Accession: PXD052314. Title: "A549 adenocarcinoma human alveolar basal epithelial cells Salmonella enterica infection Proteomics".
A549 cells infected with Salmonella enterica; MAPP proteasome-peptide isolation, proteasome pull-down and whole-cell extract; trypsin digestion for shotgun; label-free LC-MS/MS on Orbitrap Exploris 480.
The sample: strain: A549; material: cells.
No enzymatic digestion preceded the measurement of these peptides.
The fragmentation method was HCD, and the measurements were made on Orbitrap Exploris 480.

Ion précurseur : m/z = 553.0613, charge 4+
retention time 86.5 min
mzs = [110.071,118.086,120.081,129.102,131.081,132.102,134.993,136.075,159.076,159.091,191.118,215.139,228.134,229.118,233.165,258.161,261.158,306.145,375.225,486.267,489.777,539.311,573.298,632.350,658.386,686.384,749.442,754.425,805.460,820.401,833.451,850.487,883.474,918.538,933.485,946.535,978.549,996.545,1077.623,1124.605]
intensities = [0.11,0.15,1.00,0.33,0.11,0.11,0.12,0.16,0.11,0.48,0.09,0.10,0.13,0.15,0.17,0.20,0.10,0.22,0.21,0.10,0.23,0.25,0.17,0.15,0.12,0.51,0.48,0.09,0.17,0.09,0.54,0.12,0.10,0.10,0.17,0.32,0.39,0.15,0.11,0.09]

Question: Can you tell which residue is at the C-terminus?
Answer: Leucine or isoleucine (L/I).

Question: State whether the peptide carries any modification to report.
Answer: No, none to report.

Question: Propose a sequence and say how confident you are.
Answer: RLTDSLFLWVGATPHLRNL (0.99)

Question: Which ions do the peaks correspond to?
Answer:
110.07 imm H
120.08 imm F
132.10 y1
159.09 imm W
215.14 int(LT)
228.13 y2-H2O
229.12 y2-NH3
233.17 int(LF-CO)
261.16 int(LF)
375.23 y6++
486.27 b4
489.78 y9++
539.31 y10++
573.30 b5
632.35 y11++
658.39 a6
686.38 b6
749.44 y6
805.46 a7
833.45 b7
850.49 y7
918.54 a8
946.54 b8
978.55 y9
1077.62 y10

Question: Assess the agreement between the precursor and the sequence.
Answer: Error -0.3 ppm vs. calculated m/z 553.0615.

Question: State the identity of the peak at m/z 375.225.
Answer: Peak m/z 375.225 -> y6++: the last 6 residues (PHLRNL), charge 2+.

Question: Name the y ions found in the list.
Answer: y1, y6, y7, y9, y10 and y11.